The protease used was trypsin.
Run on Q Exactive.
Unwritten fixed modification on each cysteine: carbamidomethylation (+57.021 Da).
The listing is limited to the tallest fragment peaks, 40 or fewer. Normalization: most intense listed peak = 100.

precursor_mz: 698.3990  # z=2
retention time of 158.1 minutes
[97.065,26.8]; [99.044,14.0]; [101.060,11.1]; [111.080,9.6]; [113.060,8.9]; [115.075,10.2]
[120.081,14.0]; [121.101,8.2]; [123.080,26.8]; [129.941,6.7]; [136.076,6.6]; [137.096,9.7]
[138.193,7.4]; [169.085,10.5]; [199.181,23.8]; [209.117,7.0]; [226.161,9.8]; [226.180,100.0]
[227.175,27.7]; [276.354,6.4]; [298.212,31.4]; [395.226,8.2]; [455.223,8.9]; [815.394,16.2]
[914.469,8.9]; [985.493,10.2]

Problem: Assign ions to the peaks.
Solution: 298.212 is b3 | 227.175 is b2 | 199.181 is a2 | 815.394 is y7 | 120.081 is imm. F | 985.493 is y9 | 914.469 is y8 | 395.226 is y3

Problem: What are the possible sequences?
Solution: LLAIAVGTDFTFK (prob. 99%)

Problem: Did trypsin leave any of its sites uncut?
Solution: None.

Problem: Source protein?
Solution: 60S acidic ribosomal protein P0 (MEDL_26391, A0A8S3RZZ6), residues 248 to 260; it is shared, with other genes numbering 1.

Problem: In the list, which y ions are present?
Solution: y3, y7, y8 and y9.